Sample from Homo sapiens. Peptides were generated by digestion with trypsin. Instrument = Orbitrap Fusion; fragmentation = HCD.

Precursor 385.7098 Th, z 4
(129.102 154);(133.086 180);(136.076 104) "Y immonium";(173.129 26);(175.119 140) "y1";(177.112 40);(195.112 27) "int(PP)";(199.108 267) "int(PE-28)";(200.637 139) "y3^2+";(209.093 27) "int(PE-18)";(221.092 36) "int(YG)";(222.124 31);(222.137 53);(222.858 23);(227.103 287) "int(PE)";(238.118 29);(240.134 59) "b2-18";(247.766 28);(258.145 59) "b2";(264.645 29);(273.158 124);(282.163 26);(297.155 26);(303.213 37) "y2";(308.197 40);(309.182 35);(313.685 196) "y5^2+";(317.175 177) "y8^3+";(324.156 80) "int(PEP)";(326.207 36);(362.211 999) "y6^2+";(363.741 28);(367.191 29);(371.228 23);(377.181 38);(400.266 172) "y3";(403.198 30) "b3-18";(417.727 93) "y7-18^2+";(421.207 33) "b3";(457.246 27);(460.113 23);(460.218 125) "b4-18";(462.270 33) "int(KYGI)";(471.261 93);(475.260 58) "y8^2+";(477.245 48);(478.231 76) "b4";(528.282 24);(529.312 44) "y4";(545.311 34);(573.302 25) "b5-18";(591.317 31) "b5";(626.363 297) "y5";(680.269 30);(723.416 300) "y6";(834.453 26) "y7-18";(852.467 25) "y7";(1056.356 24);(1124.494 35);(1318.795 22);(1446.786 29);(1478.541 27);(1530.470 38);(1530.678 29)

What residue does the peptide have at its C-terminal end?
R = arginine.

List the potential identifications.
EKYGIPEPPEPKR
Confidence: firm

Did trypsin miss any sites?
The sequence shows 2: after K2 and K12.

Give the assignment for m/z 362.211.
At m/z 362.211: y6^2+, corresponding to the last 6 residues (PPEPKR), charge 2+.

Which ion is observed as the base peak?
That peak, m/z 362.211, is y6^2+: the last 6 residues (PPEPKR), charge 2+.

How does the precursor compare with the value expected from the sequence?
Calculated m/z: 385.7096; error: +0.5 ppm.